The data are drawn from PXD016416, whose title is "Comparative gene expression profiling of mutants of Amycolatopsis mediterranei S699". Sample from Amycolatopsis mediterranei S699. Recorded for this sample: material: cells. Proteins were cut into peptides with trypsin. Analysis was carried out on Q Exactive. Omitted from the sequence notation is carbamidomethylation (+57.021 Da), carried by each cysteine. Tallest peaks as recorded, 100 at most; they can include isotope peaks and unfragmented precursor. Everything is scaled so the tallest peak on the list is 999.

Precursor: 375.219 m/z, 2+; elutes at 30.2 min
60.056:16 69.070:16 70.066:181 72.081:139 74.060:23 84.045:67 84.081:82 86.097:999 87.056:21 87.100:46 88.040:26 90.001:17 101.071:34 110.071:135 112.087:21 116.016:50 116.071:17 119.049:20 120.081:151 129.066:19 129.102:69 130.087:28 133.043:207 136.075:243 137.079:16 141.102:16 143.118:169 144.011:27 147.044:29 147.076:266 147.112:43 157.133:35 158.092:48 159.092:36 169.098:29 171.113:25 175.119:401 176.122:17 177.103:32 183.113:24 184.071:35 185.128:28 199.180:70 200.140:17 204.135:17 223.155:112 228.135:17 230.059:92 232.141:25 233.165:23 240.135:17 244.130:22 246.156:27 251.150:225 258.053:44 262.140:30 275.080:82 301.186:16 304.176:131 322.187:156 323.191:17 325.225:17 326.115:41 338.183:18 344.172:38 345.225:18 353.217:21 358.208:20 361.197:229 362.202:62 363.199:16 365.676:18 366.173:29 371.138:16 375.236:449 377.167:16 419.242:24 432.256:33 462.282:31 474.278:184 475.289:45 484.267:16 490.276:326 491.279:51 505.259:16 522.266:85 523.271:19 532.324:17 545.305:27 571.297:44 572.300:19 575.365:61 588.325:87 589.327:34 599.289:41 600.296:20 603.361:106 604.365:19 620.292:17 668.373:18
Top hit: HIAPALAG (confidence 85%) or something unlisted (confidence 15%)
Modifications: none | Chemical formula: C34H56N10O9 | Intensity explained: 40% | Backbone bonds with an ion: 5 of 7 | Taxon: Amycolatopsis mediterranei | Precursor neutral mass: 748.423 Da | Order not fixed by the main ion series: H1-I2, A7-G8
Marked peaks: 70.07 immonium P, 86.10 immonium L/I, 87.10 immonium L/I M+1, 110.07 immonium H, 129.07 y2-H2O, 147.08 y2, 223.16 a2, 240.14 APA internal, 251.15 b2, 304.18 b3-H2O, 322.19 b3, 323.19 b3 M+1, 353.22 IAPA internal, 419.24 b4, 462.28 a5, 490.28 b5, 491.28 b5 M+1, 575.37 a6, 603.36 b6, 604.37 b6 M+1